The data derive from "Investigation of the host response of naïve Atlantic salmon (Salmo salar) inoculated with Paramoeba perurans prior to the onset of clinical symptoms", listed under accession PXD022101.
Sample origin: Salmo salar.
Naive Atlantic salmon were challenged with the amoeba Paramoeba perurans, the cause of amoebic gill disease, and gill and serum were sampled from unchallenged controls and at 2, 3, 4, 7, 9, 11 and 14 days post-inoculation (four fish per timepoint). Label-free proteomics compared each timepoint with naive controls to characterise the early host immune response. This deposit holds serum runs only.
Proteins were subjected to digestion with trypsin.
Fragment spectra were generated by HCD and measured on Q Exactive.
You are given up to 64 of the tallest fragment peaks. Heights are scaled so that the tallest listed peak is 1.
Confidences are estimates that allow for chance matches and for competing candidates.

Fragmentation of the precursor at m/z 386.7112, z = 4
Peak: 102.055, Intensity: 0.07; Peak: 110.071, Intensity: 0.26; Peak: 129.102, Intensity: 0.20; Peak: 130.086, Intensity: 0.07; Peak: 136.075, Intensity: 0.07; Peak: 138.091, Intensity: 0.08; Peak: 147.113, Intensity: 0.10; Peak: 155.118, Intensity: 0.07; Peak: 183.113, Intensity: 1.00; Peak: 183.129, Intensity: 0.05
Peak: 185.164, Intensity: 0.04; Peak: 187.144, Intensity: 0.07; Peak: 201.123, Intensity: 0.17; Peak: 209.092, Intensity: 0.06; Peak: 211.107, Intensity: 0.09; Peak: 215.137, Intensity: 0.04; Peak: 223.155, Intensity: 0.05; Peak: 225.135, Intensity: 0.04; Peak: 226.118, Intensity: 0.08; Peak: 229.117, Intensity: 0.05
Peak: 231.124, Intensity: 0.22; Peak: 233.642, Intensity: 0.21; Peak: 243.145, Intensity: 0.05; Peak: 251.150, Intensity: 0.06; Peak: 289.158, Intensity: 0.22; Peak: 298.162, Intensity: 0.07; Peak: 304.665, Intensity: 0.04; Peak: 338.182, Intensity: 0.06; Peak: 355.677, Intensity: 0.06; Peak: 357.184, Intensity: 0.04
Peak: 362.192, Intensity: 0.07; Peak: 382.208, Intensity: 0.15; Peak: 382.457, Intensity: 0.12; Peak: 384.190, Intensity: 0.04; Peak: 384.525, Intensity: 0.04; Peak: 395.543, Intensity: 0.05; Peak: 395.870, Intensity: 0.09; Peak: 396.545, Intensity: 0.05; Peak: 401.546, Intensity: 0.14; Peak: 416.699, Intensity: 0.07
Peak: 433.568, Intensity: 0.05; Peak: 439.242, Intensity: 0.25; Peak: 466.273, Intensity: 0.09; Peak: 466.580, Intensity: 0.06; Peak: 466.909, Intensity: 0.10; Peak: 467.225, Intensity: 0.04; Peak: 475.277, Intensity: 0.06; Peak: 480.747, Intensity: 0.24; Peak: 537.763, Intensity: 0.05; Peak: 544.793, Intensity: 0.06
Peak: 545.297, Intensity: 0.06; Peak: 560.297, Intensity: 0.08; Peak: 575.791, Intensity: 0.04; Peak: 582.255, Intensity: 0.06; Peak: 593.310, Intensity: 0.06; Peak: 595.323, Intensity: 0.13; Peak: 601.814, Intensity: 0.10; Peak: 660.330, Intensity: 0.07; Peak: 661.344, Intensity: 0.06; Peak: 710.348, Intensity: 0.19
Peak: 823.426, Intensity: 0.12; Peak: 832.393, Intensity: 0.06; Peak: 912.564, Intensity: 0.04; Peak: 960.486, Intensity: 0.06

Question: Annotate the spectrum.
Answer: a1 102.055 | immonium H 110.071 | y1-H2O 129.102 | y1-NH3 130.086 | immonium Y 136.075 | y1 147.113 | a2 201.123 | b2-H2O 211.107 | HI-CO internal 223.155 | b2 229.117 | y3++ 233.642 | NK internal 243.145 | HI internal 251.150 | y4-H2O++ 289.158 | y4++ 298.162 | y5++ 355.677 | p-H2O++++ 382.208 | p-NH3++++ 382.457 | y9+++ 401.546 | y10+++ 439.242 | y3 466.273 | b11+++ 466.580 | y7++ 480.747 | y8++ 544.793 | y8++ isotope 545.297 | y9-NH3++ 593.310 | y4 595.323 | y9++ 601.814 | y5 710.348 | y6 823.426 | y7 960.486

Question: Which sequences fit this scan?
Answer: EVLNKHIDEYRK
Confidence: 99%